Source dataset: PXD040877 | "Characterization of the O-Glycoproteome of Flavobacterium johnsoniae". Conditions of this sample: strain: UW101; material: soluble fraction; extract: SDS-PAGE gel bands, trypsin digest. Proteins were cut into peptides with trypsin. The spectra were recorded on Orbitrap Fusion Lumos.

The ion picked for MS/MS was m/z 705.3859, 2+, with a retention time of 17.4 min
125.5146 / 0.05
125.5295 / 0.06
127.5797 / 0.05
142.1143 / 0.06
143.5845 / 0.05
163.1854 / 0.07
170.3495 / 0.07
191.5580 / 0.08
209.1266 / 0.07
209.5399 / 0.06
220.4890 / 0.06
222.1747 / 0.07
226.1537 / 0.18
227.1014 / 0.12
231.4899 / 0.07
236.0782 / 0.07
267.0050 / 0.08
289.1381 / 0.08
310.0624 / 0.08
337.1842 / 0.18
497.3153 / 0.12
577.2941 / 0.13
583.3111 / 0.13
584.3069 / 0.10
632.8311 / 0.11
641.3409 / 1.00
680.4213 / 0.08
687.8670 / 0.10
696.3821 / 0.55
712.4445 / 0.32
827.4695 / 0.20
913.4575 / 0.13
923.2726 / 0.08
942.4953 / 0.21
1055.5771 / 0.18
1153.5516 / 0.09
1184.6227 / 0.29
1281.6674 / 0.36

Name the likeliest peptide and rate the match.
KPEIDN(+0.98)SKPRPK
How sure: 99%

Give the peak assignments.
  497.3153 y4
  712.4445 y6
  827.4695 y7
  942.4953 y8
  1055.5771 y9
  1184.6227 y10
  1281.6674 y11
  641.3409 y11^2+
  226.1537 b2
  583.3111 b5
  913.4575 b8
  584.3069 y10-17^2+
  632.8311 y11-17^2+
  209.1266 b2-17
  337.1842 b3-18
  696.3821 prec-18^2+
  227.1014 PE internal

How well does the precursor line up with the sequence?
Calculated m/z 705.3910 implies an error of -7.2 ppm.